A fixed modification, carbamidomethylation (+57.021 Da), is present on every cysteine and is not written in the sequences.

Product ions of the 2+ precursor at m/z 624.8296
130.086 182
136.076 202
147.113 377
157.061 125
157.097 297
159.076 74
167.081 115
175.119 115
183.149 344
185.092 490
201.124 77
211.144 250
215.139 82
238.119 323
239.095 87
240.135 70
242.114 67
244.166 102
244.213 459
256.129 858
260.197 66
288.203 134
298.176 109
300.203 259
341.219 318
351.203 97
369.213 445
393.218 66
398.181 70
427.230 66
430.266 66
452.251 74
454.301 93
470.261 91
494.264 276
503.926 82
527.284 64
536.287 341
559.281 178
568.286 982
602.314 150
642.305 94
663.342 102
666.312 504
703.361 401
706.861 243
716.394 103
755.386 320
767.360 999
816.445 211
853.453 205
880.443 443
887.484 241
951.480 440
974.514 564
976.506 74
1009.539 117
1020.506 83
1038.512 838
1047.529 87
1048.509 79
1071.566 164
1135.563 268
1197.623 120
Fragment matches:
147.113 y1
393.218 y3
494.264 y4
666.312 y6
767.360 y7
880.443 y8
951.480 y9
1038.512 y10
1135.563 y11
568.286 y11²⁺
211.144 b2
298.176 b3
369.213 b4
755.386 b8
130.086 y1-NH3
430.266 y4-CH4SO
602.314 y6-CH4SO
703.361 y7-CH4SO
816.445 y8-CH4SO
887.484 y9-CH4SO
974.514 y10-CH4SO
1020.506 y10-H2O
1071.566 y11-CH4SO
536.287 y11-CH4SO²⁺
559.281 y11-H2O²⁺
351.203 b4-H2O
183.149 a2
341.219 a4
157.097 PS-CO internal
159.076 SA internal
167.081 PS-H2O internal
185.092 PS internal
215.139 LT internal
238.119 PSA-H2O internal
256.129 PSA internal
470.261 PSALT internal
527.284 PSALTG internal
Plausible peptides:
#1 IPSALTGDTM[+15.9949]VK, probability 99%
PTMs: oxidation on M10
Elemental formula: C53H93N13O19S
From protein: START domain-containing protein (EHI_178560, C4LUS2)
Location: 175-186
Species: Entamoeba histolytica

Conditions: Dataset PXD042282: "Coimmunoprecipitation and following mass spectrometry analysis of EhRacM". Taxon: Entamoeba histolytica HM-1:IMSS. Experimental condition: strain: HM-1:IMSS; material: trophozoites; genotype: HA-EhRacM overexpression; treatment: DSP crosslinking; medium: BIS medium; extract: anti-HA co-immunoprecipitation eluate. The sample was digested using trypsin. Acquisition was done on Orbitrap Fusion Lumos.